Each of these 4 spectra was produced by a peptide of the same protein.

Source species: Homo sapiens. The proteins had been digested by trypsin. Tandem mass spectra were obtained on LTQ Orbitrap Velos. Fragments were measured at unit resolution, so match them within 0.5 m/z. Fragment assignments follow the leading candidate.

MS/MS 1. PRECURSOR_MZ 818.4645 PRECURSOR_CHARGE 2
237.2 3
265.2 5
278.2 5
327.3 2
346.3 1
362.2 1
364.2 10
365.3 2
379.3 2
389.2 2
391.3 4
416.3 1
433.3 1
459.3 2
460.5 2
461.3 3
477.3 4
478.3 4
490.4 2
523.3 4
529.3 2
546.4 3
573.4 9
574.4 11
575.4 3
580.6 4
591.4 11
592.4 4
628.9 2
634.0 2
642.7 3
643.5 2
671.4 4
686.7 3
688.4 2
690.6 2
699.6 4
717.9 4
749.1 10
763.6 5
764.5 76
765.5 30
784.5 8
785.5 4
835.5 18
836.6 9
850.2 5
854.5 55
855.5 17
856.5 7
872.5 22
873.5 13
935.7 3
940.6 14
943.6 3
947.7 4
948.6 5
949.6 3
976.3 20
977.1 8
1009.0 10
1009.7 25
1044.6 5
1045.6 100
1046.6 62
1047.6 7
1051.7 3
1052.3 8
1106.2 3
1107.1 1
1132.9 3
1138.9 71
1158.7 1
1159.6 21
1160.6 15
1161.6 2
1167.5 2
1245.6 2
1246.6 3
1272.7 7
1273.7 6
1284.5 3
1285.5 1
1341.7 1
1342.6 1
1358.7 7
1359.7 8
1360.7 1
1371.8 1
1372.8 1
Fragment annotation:
278.2,y2
391.3,y3
764.5,y6
835.5,y7
948.6,y8
1045.6,y9
523.3,y9^2+
1159.6,y10
1272.7,y11
265.2,b2
364.2,b3
477.3,b4
591.4,b5
688.4,b6
872.5,b8
1245.6,b11
1358.7,b12
346.3,b3-H2O
459.3,b4-H2O
573.4,b5-H2O
574.4,b5-NH3
671.4,b6-NH3
784.5,b7-NH3
854.5,b8-H2O
237.2,a2
365.3,b3 M+1
575.4,b5-NH3 M+1
592.4,b5 M+1
765.5,y6 M+1
785.5,b7-NH3 M+1
836.6,y7 M+1
873.5,b8 M+1
949.6,y8 M+1
1046.6,y9 M+1
1160.6,y10 M+1
1273.7,y11 M+1
First choice: TYVLNPLAPEFIPR(+6.02), 0.99

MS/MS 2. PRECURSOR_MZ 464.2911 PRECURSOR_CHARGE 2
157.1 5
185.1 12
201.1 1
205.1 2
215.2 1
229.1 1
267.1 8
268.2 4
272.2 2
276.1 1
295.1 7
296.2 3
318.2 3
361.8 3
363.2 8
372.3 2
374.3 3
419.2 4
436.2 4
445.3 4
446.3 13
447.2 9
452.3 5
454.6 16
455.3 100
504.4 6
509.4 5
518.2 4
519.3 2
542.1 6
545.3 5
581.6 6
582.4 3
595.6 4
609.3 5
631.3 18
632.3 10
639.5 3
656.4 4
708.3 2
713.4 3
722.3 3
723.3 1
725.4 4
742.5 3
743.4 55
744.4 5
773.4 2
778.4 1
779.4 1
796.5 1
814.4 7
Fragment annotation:
268.2,y2
509.4,y4
656.4,y5
743.4,y6
372.3,y6^2+
814.4,y7
185.1,b2
272.2,b3
419.2,b4
773.4,b7
725.4,y6-H2O
363.2,y6-H2O^2+
796.5,y7-H2O
157.1,a2
455.3,p-H2O^2+
744.4,y6 M+1
First choice: IASFLQLK(+8.01), 0.99

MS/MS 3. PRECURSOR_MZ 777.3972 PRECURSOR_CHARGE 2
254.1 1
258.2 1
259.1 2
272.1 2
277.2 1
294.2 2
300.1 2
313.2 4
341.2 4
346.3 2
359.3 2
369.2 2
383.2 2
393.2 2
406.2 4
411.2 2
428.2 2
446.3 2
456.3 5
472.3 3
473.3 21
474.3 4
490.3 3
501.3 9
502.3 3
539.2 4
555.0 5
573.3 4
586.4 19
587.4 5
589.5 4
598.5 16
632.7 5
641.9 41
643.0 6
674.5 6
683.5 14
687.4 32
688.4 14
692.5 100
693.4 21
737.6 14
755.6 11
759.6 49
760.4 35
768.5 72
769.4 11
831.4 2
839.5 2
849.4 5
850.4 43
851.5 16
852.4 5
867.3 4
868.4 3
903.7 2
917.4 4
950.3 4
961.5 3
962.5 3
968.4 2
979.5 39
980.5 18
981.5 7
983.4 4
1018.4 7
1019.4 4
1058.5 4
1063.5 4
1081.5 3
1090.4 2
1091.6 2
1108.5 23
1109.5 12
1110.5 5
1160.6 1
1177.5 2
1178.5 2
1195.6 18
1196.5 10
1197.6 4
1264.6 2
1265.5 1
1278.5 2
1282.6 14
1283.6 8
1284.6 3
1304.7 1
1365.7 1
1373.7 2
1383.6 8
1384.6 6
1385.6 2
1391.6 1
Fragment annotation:
313.2,y2
473.3,y3
586.4,y4
687.4,y5
850.4,y6
979.5,y7
490.3,y7^2+
1108.5,y8
1195.6,y9
598.5,y9^2+
1282.6,y10
641.9,y10^2+
1383.6,y11
692.5,y11^2+
272.1,b3
446.3,b5
867.3,b8
968.4,b9
1081.5,b10
1373.7,b12
456.3,y3-NH3
961.5,y7-H2O
962.5,y7-NH3
1090.4,y8-H2O
1177.5,y9-H2O
1178.5,y9-NH3
1264.6,y10-H2O
683.5,y11-H2O^2+
254.1,b3-H2O
341.2,b4-H2O
428.2,b5-H2O
849.4,b8-H2O
950.3,b9-H2O
1063.5,b10-H2O
768.5,p-H2O^2+
474.3,y3 M+1
587.4,y4 M+1
688.4,y5 M+1
851.5,y6 M+1
868.4,b8 M+1
980.5,y7 M+1
1109.5,y8 M+1
1196.5,y9 M+1
1283.6,y10 M+1
1384.6,y11 M+1
First choice: GITSSEEYTLC(+57.02)K(+4.03)R(+6.02), 0.99

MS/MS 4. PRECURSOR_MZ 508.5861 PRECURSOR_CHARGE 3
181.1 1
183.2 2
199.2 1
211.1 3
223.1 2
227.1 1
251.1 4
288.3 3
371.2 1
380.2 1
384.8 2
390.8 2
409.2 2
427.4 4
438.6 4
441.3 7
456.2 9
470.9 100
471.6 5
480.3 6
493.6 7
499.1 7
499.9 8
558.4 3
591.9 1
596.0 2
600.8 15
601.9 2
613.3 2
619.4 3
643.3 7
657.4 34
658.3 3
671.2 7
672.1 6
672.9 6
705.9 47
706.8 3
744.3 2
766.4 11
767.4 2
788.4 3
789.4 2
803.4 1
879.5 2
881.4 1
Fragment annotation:
409.2,y3
480.3,y4
643.3,y5
600.8,y9^2+
657.4,y10^2+
705.9,y11^2+
470.9,y11^3+
211.1,b2
613.3,b5
744.3,b6
881.4,b7
441.3,b7^2+
558.4,b9^2+
456.2,y7^2+ or a4
First choice: LPLC(+57.02)EMHYALDR(+6.02), 0.99

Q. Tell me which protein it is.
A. Probable helicase with zinc finger domain (HELZ, P42694).